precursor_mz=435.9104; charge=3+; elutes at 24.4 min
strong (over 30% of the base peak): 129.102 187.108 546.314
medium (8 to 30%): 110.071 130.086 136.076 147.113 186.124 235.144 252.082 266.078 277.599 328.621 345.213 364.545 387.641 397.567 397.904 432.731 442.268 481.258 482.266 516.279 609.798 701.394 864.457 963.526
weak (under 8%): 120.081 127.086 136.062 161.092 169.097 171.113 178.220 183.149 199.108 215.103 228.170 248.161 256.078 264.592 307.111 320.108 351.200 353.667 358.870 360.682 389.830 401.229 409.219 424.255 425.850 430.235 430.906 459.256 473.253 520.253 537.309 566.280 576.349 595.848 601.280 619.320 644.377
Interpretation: DVKVYGKGNPTK
Assignment confidence: 0.99
Lower-ranked matches: none
Mods: none
Chemical formula: C58H96N16O18
Error: +0.4 ppm
Explained intensity: 67%
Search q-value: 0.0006
Protein's organism: Homo sapiens
Neutral mass: 1304.709 Da
Peak identities:
- 129.102: y1-18
- 187.108: a2
- 546.314: y10^2
- 864.457: y8
- 482.266: y9^2
- 516.279: y5
- 701.394: y7
- 432.731: y8^2
- 136.076: Y immonium
- 147.113: y1
- 345.213: y3
- 442.268: b4
- 186.124: GK internal
- 397.904: y11^3 iso1
- 130.086: y1-17
- 397.567: y11^3
- 481.258: b9^2
- 963.526: y9
- 364.545: y10^3
- 215.103: b2
- 351.200: y7^2
- 430.235: p-17^3
- 228.170: VK internal
- 644.377: y6
- 537.309: y10-18^2
- 459.256: y4
- 171.113: PT-28 internal
- 199.108: PT internal
- 248.161: y2
- 595.848: y11^2
- 424.255: b4-18

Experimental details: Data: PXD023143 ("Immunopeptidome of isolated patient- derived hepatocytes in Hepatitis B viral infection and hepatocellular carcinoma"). The sample analysed here came from Homo sapiens. Protease treatment was omitted before the peptides were measured. MS instrument: Orbitrap Fusion Lumos | fragmentation: HCD.